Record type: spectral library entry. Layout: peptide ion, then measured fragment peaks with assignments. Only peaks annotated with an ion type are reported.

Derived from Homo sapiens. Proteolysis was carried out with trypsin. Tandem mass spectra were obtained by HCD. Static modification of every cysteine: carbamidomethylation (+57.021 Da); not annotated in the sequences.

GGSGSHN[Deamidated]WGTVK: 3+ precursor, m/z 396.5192
mass:110.072; rel:356; assignment:imm(H)
mass:115.051; rel:999; assignment:b2
mass:117.066; rel:195; assignment:int(GS-CO)
mass:129.102; rel:470; assignment:y1-H2O
mass:130.086; rel:383; assignment:y1-NH3
mass:145.061; rel:299; assignment:int(GS)
mass:147.113; rel:501; assignment:y1
mass:159.092; rel:166; assignment:imm(W)
mass:390.517; rel:205; assignment:precursor-H2O+++
mass:390.850; rel:229; assignment:precursor-NH3+++
mass:404.248; rel:249; assignment:y4
mass:421.710; rel:317; assignment:y7++
mass:465.228; rel:197; assignment:y8++
mass:493.738; rel:676; assignment:y9++
mass:537.254; rel:833; assignment:y10++
mass:556.762; rel:175; assignment:y11-H2O++
mass:590.331; rel:334; assignment:y5
mass:705.353; rel:239; assignment:y6
Estimated confidence: 0.99